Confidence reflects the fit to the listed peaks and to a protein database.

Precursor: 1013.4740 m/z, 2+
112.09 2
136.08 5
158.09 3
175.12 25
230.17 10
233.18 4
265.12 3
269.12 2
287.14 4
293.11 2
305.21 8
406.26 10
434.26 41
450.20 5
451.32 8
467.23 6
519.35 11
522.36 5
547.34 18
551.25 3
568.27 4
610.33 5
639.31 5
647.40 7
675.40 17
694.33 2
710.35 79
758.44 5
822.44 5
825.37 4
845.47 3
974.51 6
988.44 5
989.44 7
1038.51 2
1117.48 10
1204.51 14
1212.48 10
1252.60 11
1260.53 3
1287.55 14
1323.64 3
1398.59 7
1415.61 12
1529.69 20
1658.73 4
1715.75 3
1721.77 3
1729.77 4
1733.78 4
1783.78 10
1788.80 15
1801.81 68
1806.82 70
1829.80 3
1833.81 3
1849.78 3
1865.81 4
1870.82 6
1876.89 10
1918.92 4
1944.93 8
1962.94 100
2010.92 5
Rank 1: (+304.21)-EIQM(+15.99)SEYDAATYER
Estimated confidence: high, 99%
Modifications: a TMTpro tag on the N-terminus and oxidation on M4; Chemical formula: C80[13C]7H133N19[15N]2O32S; Calculated monoisotopic mass: 2024.9322 Da; Share of listed intensity explained: 46%; From protein: von Willebrand factor A domain-containing protein 8 (VWA8, A3KMH1); Measured neutral mass: 2024.933 Da; Stretches of unproven order: Y12-E13
Marked peaks:
y6	710.35
b1	434.26
y1	175.12
b2	547.34
b3	675.40
y10	1204.51
y11-CH4SO	1287.55
y12-CH4SO	1415.61
a2	519.35
b8-CH4SO	1252.60
y9	1117.48
a1	406.26
cleaved tag	305.21
a3	647.40
b6-CH4SO	974.51
y3	467.23
y5	639.31
Imm-Y	136.08
y8	988.44
b4-CH4SO	758.44
b4	822.44
y3-NH3	450.20
y7	825.37
y2-NH3	287.14
y4	568.27
y4-NH3	551.25
b5-CH4SO	845.47
b13-H2O	1833.81
b9-CH4SO	1323.64
y1-NH3	158.09
b6	1038.51
Imm-R-NH3	112.09

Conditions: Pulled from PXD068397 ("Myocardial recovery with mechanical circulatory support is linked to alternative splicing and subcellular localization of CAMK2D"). Material from Homo sapiens was analysed. The digesting enzyme was trypsin. Analysis was carried out on Q Exactive HF-X. Fragment peaks have been charge-reduced to 1+ wherever their charge could be determined.